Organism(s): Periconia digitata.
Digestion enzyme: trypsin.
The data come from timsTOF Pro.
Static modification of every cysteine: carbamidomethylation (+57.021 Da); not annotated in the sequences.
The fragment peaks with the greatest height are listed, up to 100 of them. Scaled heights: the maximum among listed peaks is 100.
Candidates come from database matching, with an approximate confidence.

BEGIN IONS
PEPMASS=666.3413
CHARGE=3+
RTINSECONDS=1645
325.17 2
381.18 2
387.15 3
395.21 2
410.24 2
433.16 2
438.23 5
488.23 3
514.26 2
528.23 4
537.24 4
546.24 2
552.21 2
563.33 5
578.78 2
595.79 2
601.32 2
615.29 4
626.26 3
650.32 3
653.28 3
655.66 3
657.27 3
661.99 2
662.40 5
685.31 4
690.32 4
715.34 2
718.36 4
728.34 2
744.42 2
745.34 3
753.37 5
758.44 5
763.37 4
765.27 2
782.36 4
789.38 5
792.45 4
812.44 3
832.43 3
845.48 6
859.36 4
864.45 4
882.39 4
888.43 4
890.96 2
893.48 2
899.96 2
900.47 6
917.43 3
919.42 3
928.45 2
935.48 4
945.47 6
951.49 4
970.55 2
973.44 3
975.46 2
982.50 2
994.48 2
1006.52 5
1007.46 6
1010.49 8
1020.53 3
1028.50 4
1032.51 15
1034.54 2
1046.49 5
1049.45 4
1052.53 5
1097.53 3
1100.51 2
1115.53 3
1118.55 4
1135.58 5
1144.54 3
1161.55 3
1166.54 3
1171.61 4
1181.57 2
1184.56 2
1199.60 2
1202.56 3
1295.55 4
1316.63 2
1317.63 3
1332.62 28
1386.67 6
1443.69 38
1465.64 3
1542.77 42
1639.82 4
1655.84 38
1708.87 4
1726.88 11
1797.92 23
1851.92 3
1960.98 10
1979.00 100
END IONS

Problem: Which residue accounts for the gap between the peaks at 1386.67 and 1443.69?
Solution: The gap amounts to 57.02; the matching residue is glycine (G) at residue mass 57.02.

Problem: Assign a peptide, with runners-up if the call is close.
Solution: {"QAAALVGNHENTEVGAFLR": 0.99}

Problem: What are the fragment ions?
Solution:
  1542.77 y14
  1443.69 y13
  1655.84 y15
  1797.92 y17
  1726.88 y16
  1386.67 y12
  1135.58 y10
  438.23 b5-NH3
  563.33 y5
  1006.52 y9
  662.40 y6
  1708.87 y16-H2O
  763.37 y14-NH3(2+)
  1118.55 y10-NH3
  1851.92 y18-NH3
  890.96 y17-NH3(2+)

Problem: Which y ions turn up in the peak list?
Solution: y5, y6, y9, y10, y12, y13, y14, y15, y16 and y17.

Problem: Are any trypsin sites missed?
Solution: No missed sites.

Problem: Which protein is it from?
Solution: Alkaline phosphatase (PDIGIT_LOCUS8056, A0A9W4UF01), residues 503 to 521.